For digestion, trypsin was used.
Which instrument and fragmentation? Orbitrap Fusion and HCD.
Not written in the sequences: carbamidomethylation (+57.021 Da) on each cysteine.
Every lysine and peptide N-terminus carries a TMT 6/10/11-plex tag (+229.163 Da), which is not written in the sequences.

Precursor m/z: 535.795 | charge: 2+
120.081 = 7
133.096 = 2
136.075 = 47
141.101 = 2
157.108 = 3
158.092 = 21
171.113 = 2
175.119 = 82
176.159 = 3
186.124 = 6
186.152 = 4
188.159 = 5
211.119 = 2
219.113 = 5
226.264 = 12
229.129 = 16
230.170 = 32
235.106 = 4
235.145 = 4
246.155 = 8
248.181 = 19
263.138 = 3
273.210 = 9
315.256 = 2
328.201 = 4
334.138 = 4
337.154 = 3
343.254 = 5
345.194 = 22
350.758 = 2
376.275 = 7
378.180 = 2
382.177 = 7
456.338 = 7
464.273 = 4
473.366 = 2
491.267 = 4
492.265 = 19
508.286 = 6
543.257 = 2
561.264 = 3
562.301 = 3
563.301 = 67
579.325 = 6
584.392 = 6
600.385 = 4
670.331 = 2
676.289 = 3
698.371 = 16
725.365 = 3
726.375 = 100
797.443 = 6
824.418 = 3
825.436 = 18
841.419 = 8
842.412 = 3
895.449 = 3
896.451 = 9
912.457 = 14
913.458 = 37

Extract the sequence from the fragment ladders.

Precursor at m/z 535.795 and 2+, hence neutral mass 1069.575 Da.

Beginning at water plus a proton (19.018), read the y ions from the C-terminus:
y1 175.119: +156.101 = R
y2 246.155: +71.036 = A
y4 508.286: +262.131 = possibly V + Y
y5 579.325: +71.039 = A
From the end of the y ladder to the whole peptide (MH+): 491.26 = possibly D + F, or M + M, after taking off the terminal +229.16

b ions in order from the N-terminus, measured from a proton (1.007):
b1 345.194: +344.187 = D with the terminal +229.16
b2 492.265: +147.071 = F
b3 563.301: +71.036 = A
b5 825.436: +262.135 = possibly V + Y
What remains between the final b ion and the whole peptide (MH+, less water)? 227.14 = possibly A + R, or L/I + N, or Q + V

These singly charged ions give only part of the sequence: DFA[gap 262.135]AR.

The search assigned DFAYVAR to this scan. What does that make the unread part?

YV weighs 262.132, for the gap of 262.135.
Its calculated mass is 1069.576 Da, and the precursor gives 1069.575.

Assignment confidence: 0.99
Ion assignments:
- 120.081: imm. F
- 136.075: imm. Y
- 157.108: y1-H2O
- 158.092: y1-NH3
- 171.113: int(VA)
- 175.119: y1
- 219.113: int(FA)
- 229.129: y2-NH3
- 230.170: cleaved tag
- 235.106: int(AY)
- 235.145: int(YV-CO)
- 246.155: y2
- 263.138: int(YV)
- 328.201: y3-NH3
- 345.194: b1
- 382.177: int(FAY)
- 464.273: a2
- 492.265: b2
- 508.286: y4
- 562.301: y5-NH3
- 563.301: b3
- 579.325: y5
- 797.443: a5
- 825.436: b5